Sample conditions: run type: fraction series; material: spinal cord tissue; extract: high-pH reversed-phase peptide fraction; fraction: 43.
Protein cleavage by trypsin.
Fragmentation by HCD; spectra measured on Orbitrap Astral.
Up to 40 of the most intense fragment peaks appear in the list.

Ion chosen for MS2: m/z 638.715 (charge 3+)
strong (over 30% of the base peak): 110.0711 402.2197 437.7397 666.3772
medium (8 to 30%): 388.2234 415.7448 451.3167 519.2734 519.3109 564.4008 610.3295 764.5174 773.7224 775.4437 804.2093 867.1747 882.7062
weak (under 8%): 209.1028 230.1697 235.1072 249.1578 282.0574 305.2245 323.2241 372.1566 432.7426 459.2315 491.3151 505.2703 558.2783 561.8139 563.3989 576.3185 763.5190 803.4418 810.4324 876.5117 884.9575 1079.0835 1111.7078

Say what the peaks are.
402.22 → b4^2
110.07 → imm. H
666.38 → b3
437.74 → b5^2
519.31 → b2
451.32 → y1
764.52 → y4
519.27 → b6^2
564.40 → y2
610.33 → b8-H2O^2
775.44 → a4
803.44 → b4
491.32 → a2
209.10 → int. HA
1111.71 → y7
235.11 → int. AY

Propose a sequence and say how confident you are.
[+304.2071]-DVFHAYLSLLK[+304.2071], 99%